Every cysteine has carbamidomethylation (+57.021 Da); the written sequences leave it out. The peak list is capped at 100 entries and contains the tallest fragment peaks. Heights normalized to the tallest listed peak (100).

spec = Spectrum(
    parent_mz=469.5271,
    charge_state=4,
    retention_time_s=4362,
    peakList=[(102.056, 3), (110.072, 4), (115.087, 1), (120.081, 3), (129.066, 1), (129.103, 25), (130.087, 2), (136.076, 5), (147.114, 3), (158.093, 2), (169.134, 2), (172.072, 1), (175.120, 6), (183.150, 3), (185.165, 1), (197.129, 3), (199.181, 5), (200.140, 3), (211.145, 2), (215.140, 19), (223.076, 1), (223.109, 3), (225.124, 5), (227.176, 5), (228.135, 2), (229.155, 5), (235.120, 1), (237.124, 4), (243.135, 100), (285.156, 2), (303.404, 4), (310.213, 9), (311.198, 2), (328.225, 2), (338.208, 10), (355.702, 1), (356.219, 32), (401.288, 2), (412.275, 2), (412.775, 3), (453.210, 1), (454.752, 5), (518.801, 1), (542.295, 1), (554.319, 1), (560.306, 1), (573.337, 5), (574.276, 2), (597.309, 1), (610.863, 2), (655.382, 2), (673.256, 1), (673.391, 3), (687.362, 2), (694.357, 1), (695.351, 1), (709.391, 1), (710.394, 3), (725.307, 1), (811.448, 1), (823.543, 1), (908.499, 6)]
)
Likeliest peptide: LKENGLLAKPTHGDIIR 99%
Modifications: none
Theoretical neutral mass: 1874.0738 Da
Bond coverage: 10 of 16
From protein: Ornithine aminotransferase, mitochondrial (Oat, Q9VW26)
Residues: 389-405
Residues whose order the peaks leave open: L1-G5, G13-D14
Fragment assignments:
175.120	y1
401.288	y3
573.337	y5
710.394	y6
355.702	y6²⁺
811.448	y7
908.499	y8
454.752	y8²⁺
518.801	y9²⁺
554.319	y10²⁺
610.863	y11²⁺
542.295	b5
655.382	b6
158.093	y1-NH3
172.072	internal NG
199.181	internal LL-CO
200.140	internal AK
227.176	internal LL
285.156	internal NGL
102.056	imm(E)
110.072	imm(H)

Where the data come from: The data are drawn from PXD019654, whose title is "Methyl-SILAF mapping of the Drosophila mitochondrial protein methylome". Organism(s): Drosophila melanogaster. Cleaved with trypsin. Dissociation method: HCD.